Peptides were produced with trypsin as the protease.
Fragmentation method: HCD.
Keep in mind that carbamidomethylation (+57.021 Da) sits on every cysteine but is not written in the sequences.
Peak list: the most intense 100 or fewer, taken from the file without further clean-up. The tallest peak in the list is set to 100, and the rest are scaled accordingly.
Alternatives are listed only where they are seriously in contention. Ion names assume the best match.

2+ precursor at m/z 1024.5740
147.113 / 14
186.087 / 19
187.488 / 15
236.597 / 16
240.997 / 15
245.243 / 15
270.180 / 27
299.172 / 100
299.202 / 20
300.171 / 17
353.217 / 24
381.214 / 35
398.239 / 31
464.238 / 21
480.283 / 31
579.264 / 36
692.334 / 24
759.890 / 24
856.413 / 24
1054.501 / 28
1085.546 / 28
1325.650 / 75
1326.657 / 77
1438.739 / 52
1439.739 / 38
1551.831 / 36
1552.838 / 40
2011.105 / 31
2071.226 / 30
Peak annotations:
147.113	y1
464.238	y4
579.264	y5
692.334	y6
1054.501	y9
1325.650	y12
1438.739	y13
1551.831	y14
186.087	b2
299.172	b3
398.239	b4
381.214	b4-NH3
480.283	b5-NH3
270.180	GLV internal
1326.657	y12 13C
1439.739	y13 13C
1552.838	y14 13C
Matches:
1. QGLVVLLGTLAQYIDSTEK (confident, 99%)
Modified residues: none | Molecular formula: C92H154N22O30 | Theoretical neutral mass: 2047.1201 Da | Precursor error: +6.5 ppm | Intensity explained: 72% | Cleavages seen: 11 of 18 | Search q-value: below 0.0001 | Order not shown by the fragments: Q1-G2, G8-L10, A11-Y13, S16-E18